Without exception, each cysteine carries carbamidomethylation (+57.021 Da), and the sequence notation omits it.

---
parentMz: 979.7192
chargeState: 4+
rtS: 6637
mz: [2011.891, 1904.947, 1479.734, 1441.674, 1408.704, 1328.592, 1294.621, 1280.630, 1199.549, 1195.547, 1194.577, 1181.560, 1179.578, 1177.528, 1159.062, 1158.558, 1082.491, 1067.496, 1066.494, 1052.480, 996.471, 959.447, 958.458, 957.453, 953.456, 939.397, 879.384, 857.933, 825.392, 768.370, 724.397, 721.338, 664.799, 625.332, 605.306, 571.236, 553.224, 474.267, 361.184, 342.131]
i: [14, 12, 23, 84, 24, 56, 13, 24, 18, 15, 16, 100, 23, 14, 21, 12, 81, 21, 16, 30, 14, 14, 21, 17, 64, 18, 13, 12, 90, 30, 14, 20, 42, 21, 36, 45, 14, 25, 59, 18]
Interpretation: FDPNQHEALFEIPDETQPAGTVAQVVEQGYMIGER (0.99)
PTMs: none | Formula: C172H259N45O58S | Theoretical neutral mass: 3914.8421 Da | Bonds covered: 16 of 34 | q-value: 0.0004 | Protein: Protein GrpE (grpE, A0A3G8M1I1) | Location: 147-181 | Order taken from the database: F1-A8, P13-Q17, P18-V22, A23-Q24, G33-R35
Interpreted peaks:
342.131  int(PDE)
361.184  y(3)
474.267  y(4)
571.236  int(PDETQ)
605.306  y(5)
664.799  b(11)^2+
721.338  b(12)^2+
768.370  y(6)
825.392  y(7)
939.397  b(8)
953.456  y(8)
1052.480  b(9)
1082.491  y(9)
1181.560  y(10)
1199.549  b(10)
1280.630  y(11)
1328.592  b(11)
1441.674  b(12)
1479.734  y(13)
1904.947  y(18)
2011.891  b(17)

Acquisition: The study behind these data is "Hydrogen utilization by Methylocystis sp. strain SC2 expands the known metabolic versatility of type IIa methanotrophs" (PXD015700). Sample from Methylocystis hydrogenophila. Sample details: strain: SC2; material: cells. The sample was digested using trypsin. Analysis was carried out on Q Exactive.